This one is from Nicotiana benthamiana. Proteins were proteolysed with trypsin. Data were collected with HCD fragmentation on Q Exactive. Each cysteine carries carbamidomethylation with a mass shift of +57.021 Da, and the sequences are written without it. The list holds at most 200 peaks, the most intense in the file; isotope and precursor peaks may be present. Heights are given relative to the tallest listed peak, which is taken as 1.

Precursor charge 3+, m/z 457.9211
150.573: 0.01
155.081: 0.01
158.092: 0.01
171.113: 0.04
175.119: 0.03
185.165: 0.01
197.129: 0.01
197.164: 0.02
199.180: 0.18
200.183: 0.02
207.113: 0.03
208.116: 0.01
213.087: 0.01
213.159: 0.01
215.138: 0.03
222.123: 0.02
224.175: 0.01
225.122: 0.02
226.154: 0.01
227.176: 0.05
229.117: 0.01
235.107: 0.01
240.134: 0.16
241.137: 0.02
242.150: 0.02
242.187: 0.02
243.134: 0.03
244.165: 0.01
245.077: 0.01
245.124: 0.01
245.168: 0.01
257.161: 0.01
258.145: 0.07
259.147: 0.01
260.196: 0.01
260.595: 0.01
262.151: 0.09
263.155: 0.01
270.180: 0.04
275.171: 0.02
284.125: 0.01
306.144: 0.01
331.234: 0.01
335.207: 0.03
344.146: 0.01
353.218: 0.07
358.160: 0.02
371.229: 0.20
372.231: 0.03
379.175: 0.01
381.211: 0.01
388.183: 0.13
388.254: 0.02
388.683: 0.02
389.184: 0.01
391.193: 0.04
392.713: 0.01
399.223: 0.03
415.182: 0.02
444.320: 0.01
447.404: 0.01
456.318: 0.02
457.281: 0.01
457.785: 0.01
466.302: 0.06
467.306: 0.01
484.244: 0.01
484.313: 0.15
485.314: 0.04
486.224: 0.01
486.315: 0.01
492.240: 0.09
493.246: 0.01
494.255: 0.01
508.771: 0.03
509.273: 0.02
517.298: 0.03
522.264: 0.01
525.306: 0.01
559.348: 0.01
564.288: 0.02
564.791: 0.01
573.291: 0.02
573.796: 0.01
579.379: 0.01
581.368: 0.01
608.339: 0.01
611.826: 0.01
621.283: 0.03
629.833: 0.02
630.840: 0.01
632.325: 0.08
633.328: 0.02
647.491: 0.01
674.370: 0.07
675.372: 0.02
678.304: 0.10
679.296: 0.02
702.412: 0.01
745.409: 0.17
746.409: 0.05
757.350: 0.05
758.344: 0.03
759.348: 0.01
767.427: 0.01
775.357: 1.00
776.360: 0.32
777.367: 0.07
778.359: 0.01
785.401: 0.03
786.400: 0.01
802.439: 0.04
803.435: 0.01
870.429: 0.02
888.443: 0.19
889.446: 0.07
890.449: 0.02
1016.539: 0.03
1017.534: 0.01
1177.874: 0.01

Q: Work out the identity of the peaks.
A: y1 175.119 | y2 262.151 | y3 391.193 | y4 492.240 | y5 621.283 | y6 678.304 | y7 775.357 | y7++ 388.183 | y8 888.443 | y9 1016.539 | y9++ 508.771 | y10++ 573.291 | y11++ 629.833 | b2 227.176 | b4 484.313 | y1-NH3 158.092 | y2-NH3 245.124 | y7-H2O 757.350 | y7-H2O++ 379.175 | y8-H2O 870.429 | y10-H2O++ 564.288 | b4-H2O 466.302 | a2 199.180 | a4 456.318 | int. PG 155.081 | int. LE-CO 215.138 | int. LE-H2O 225.122 | int. EK-H2O 240.134 | int. KL 242.187 | int. LE 243.134 | int. EK 258.145 | int. PGE 284.125 | int. LEK-H2O 353.218 | int. LEK 371.229 | a2 M+1 200.183 | int. EK-H2O M+1 241.137 | int. EK M+1 259.147 | y2 M+1 263.155 | int. LEK M+1 372.231 | y7++ M+1 388.683 | y7++ M+2 389.184 | b4-H2O M+1 467.306 | b4 M+1 485.314 | b4 M+2 486.315 | y4 M+1 493.246 | y9++ M+1 509.273 | y10-H2O++ M+1 564.791 | y10++ M+1 573.796 | y7 M+1 776.360 | y7 M+2 777.367 | y8 M+1 889.446 | y8 M+2 890.449 | y9 M+1 1017.534

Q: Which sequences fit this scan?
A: ILEKLPGETESR, confident

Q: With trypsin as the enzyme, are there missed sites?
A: Number missed: 1, directly after K4.

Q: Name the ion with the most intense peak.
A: m/z 775.357, ion y7, the last 7 residues (PGETESR), charge 1+.

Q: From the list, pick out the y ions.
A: y1, y2, y3, y4, y5, y6, y7, y8, y9, y10 and y11.

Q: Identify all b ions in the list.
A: b2 and b4.